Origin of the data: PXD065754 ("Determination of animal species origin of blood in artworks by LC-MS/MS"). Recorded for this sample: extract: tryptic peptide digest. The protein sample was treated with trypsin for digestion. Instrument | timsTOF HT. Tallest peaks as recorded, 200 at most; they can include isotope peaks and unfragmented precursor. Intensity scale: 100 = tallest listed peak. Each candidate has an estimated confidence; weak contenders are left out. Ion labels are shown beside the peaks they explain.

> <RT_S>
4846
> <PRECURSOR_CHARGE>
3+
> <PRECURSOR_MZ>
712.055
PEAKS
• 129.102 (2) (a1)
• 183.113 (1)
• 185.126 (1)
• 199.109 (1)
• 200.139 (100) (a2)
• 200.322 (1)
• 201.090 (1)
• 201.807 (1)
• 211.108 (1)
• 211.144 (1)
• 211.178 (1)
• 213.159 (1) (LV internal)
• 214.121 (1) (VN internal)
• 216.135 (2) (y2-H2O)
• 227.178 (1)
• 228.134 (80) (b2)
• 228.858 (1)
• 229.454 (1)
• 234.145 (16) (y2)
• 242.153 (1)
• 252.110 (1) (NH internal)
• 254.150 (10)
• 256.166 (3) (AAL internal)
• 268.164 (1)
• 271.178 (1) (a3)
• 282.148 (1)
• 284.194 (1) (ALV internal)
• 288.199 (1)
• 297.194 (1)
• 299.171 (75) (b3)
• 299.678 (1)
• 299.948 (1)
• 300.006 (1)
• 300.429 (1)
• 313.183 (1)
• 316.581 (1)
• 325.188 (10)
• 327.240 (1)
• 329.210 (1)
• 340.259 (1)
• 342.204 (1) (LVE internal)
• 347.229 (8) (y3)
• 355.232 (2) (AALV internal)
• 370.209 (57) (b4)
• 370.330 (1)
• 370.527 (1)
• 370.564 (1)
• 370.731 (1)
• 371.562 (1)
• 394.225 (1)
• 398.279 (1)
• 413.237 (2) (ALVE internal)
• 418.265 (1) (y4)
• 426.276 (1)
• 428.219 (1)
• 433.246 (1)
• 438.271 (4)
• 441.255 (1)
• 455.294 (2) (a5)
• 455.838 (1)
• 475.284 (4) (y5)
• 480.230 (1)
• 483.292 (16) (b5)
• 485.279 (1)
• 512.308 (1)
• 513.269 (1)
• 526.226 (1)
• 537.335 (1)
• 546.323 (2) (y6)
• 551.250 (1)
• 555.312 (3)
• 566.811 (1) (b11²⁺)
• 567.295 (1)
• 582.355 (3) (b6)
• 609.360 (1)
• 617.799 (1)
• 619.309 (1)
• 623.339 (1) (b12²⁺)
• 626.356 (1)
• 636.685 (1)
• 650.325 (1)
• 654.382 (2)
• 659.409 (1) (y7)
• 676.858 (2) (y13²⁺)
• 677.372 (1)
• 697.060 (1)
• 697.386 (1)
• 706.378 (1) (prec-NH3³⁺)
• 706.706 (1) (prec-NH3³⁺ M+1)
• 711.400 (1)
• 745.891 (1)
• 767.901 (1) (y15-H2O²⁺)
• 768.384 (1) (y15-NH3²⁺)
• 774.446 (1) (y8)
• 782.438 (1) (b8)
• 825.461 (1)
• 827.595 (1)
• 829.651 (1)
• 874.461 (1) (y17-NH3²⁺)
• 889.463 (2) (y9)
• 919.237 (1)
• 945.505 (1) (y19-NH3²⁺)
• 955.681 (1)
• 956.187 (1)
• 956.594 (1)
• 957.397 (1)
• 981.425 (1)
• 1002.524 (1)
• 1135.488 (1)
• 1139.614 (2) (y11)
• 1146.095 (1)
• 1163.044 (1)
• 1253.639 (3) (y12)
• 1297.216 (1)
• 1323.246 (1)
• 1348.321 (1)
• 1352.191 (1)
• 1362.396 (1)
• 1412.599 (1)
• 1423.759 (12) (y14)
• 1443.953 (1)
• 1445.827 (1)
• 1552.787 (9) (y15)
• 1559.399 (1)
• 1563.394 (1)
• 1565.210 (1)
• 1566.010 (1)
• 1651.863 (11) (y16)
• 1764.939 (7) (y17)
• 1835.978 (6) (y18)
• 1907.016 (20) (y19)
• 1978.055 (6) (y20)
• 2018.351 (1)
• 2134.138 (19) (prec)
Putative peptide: [Carbamidomethyl]-VAAALVEAVNHIDDIAGALSK, 90%
Chemical formula: C93H156N26O31 | Share of listed intensity explained: 89% | Bond coverage: 19 of 20 | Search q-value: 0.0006 | Observed mass: 2133.143 Da | Residues whose order the peaks leave open: S20-K21